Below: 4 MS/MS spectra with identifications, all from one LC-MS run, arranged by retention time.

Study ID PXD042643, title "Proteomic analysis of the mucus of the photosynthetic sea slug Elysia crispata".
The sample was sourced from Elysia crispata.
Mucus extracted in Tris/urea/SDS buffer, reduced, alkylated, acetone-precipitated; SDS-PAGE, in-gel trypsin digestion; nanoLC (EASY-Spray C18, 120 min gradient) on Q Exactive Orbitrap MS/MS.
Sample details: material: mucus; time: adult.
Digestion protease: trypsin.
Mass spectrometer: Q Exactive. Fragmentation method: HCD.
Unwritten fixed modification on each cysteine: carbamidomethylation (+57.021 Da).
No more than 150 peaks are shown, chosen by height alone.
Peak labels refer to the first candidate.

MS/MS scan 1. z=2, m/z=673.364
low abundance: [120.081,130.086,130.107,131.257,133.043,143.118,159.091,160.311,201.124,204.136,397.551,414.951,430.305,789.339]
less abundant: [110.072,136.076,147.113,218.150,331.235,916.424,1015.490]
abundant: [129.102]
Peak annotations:
129.102 y1-18
130.086 y1-17
130.107 y1-18+i
147.113 y1
201.124 y2-17
218.150 y2
331.235 y3
430.305 y4
916.424 b8
1015.490 b9
Candidate: KLEDEDSVVIAK
Est. probability: 90%
Chemical formula: C58H100N14O22; Measured neutral mass: 1344.713 Da

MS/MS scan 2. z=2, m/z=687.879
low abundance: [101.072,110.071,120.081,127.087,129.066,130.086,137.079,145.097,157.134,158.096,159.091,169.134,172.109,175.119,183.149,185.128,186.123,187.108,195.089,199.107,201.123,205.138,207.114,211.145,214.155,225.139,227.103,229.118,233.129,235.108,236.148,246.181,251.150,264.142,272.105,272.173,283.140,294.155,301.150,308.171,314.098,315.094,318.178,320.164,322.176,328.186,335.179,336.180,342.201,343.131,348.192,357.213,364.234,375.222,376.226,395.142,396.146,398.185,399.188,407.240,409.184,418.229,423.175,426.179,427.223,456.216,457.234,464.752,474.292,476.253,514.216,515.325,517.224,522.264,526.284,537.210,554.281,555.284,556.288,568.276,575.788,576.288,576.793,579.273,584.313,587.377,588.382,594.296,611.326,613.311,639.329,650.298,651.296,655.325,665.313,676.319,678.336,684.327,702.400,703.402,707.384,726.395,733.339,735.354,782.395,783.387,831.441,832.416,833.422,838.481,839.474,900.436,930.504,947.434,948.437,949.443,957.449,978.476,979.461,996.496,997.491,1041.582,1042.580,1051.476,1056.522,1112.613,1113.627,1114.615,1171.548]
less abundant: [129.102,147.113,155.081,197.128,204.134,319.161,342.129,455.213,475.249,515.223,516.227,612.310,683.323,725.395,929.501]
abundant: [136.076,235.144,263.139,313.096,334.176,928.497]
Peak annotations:
129.102 y1-18
130.086 y1-17
136.076 imm(Y)
137.079 imm(Y)+i
147.113 y1
157.134 int. AL-28
183.149 int. LP-28
185.128 int. AL
199.107 int. PE-28
201.123 int. DI-28
207.114 int. YA-28
211.145 int. LP
227.103 int. PE
229.118 int. DI
235.108 int. YA
235.144 a2
236.148 a2+i
246.181 y2
263.139 b2
264.142 b2+i
328.186 int. DIV
334.176 b3
335.179 b3+i
336.180 b3+2i
342.129 int. PED
342.201 int. IVE
343.131 int. PED+i
348.192 int. YAL
357.213 y3-18
375.222 y3
376.226 y3+i
455.213 int. LPED
456.216 int. LPED+i
464.752 y8^2
474.292 y4
554.281 int. PEDIV
555.284 int. PEDIV+i
556.288 int. PEDIV+2i
587.377 y5
588.382 y5+i
683.323 int. PEDIVE
684.327 int. PEDIVE+i
702.400 y6
703.402 y6+i
831.441 y7
928.497 y8
929.501 y8+i
930.504 y8+2i
1041.582 y9
1042.580 y9+i
1112.613 y10
1113.627 y10+i
Candidate: VYALPEDIVEVK
Est. probability: 99%
Chemical formula: C64H103N13O20; Measured neutral mass: 1373.743 Da

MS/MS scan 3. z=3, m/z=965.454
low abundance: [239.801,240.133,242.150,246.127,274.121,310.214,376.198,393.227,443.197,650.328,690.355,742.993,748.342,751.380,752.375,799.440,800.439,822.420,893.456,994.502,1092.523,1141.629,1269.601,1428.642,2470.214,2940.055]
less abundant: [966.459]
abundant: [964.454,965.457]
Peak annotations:
240.133 b2-18
376.198 y7^2
650.328 y6
751.380 y7
822.420 y8
893.456 y9
994.502 y10
1092.523 b9
1269.601 y12
Candidate: EKLCYVALDFEQEM(ox)QTAATSSSLEK
Est. probability: 90%
Chemical formula: C123H196N30O46S2; Measured neutral mass: 2893.340 Da

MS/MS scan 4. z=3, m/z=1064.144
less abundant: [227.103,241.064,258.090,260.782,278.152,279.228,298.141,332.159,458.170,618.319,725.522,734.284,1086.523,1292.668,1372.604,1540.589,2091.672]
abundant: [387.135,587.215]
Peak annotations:
227.103 int. PE
258.090 b2
278.152 y2
298.141 int. PEA
332.159 int. PSF
387.135 b3
458.170 b4
587.215 b5
734.284 b6
1086.523 y9
Candidate: CPEAEFQPSFLGM(ox)ESAGIHETTYNSIMK
Est. probability: 85%
Alternative assignments: something unlisted (15%)
Chemical formula: C138H208N34O47S3; Measured neutral mass: 3189.410 Da